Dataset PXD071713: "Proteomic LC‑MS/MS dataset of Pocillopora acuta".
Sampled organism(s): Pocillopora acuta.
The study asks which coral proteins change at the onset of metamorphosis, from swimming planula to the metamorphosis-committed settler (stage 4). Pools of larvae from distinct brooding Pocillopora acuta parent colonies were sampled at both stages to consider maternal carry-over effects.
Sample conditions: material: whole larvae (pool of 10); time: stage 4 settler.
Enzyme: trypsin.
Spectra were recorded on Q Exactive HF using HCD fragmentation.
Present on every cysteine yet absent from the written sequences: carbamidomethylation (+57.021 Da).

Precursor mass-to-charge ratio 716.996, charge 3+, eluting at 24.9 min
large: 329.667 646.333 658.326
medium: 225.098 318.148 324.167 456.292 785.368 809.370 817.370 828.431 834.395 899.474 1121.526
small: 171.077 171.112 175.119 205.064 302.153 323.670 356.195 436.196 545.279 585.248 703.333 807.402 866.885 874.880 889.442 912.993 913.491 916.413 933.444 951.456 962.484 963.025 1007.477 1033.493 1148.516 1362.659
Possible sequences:
1. LGM[Oxidation]VDPDEKDAQGMPLTCR: 99%
Molecular formula: C87H145N25O32S3
Calculated mass: 2147.9650 Da
Share of listed intensity explained: 36%
Backbone bonds with an ion: 11 of 18
Protein: Thioredoxin domain-containing protein (pdam_00009060, A0A3M6T9B1)
Location: 110-128
Residues the ladder does not order: L1-G2, P6-D7, E8-K9, A11-Q12, G13-M14, P15-L16, T17-C18
Annotation:
* 175.12 = y1 +R
* 436.20 = y3 +TC
* 646.33 = y5 +PL
* 323.67 = y5^2+
* 834.40 = y7 +GM
* 1033.49 = y9 +AQ
* 1148.52 = y10 +D
* 703.33 = y12^2+ +EK
* 809.37 = y14^2+ +PD
* 866.89 = y15^2+ +D
* 916.41 = y16^2+ +V
* 171.11 = b2 +LG
* 318.15 = b3 +M[Oxidation]
* 817.37 = y7-NH3
* 585.25 = internal PDEKD